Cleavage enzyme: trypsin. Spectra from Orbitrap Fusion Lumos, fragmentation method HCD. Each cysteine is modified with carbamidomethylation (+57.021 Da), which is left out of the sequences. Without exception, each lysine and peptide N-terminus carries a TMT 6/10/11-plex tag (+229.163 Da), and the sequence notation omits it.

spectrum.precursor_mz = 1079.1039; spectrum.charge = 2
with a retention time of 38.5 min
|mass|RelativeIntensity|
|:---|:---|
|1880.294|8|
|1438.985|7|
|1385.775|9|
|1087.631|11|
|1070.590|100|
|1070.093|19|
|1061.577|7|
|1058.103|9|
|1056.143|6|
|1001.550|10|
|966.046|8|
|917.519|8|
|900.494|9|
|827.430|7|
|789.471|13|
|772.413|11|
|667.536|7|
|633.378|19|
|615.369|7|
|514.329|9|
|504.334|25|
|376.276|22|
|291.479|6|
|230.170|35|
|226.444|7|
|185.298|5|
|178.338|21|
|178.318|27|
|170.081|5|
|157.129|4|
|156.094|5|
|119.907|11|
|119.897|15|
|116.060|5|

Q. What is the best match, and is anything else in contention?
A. QREELGQGLQGVEQK (0.99)

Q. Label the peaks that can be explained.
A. y1+ (376.276), y2+ (504.334), y3+ (633.378), y5+ (789.471), y6+ (917.519), y8+ (1087.631), y11+ (1385.775), y14++ (900.494), b2+ (514.329), b4+ (772.413), b7+ (1070.590), b13++ (827.430), a3+ (615.369), precursor-H2O++ (1070.093), tag ion (230.170)

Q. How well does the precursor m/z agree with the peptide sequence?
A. m/z (calc) = 1079.1050; error = -1.1 ppm.

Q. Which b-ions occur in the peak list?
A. b2, b4, b7 and b13.

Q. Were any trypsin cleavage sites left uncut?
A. The peptide has 1, after R2.